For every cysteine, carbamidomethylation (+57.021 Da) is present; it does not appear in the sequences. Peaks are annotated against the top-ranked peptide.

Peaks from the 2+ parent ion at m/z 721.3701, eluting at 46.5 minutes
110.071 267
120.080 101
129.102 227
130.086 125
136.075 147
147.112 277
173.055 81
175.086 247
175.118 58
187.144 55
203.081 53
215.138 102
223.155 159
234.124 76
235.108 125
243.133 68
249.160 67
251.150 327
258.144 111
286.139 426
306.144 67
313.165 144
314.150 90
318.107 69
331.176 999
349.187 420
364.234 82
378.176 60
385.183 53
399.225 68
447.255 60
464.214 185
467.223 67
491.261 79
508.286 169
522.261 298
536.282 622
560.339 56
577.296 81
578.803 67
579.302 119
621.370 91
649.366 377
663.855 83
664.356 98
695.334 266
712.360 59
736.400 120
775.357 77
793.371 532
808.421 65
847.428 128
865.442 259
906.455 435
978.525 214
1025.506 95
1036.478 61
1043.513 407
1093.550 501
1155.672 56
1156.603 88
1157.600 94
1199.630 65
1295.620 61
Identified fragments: {"147.112": "y1 +K", "349.187": "y2 +W(ox)", "464.214": "y3 +D", "577.296": "y4 +I", "793.371": "y6 +SE", "906.455": "y7 +I", "1043.513": "y8 +H", "522.261": "y8++", "1156.603": "y9 +L", "578.803": "y9++", "663.855": "y11++ +GL", "173.055": "b2 +DG", "286.139": "b3 +L", "399.225": "b4 +L", "536.282": "b5 +H", "649.366": "b6 +I", "736.400": "b7 +S", "865.442": "b8 +E", "978.525": "b9 +I", "1093.550": "b10 +D", "1295.620": "b11 +W(ox)", "129.102": "y1-H2O", "130.086": "y1-NH3", "331.176": "y2-H2O", "775.357": "y6-H2O", "1025.506": "y8-H2O", "847.428": "b8-H2O", "258.144": "a3", "508.286": "a5", "621.370": "a6", "712.360": "precursor-H2O++", "215.138": "int. EI-CO", "223.155": "int. LH-CO", "243.133": "int. EI", "251.150": "int. LH", "318.107": "int. DW(ox)", "364.234": "int. LLH", "467.223": "int. HISE", "110.071": "imm H", "664.356": "y11++ iso1", "1157.600": "y9 iso1"}
Proposed peptide: DGLLHISEIDW(ox)K (confidence 0.90)
PTMs: oxidation on W11
Theoretical neutral mass: 1440.7249 Da
Precursor error: +0.5 ppm
Share of listed intensity explained: 81%
Cleavages seen: 11 of 11
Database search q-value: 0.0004
Protein match: Polyribonucleotide nucleotidyltransferase (pnp, A0A2G9IGZ6)
Species: Prevotella intermedia
Precursor neutral mass: 1440.726 Da
Residues the ladder does not order: none

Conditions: Sample organism: Prevotella intermedia ATCC 25611 = DSM 20706. Experimental condition: strain: ATCC 25611. Digestion enzyme: trypsin. The instrument in this experiment was Orbitrap Fusion Lumos.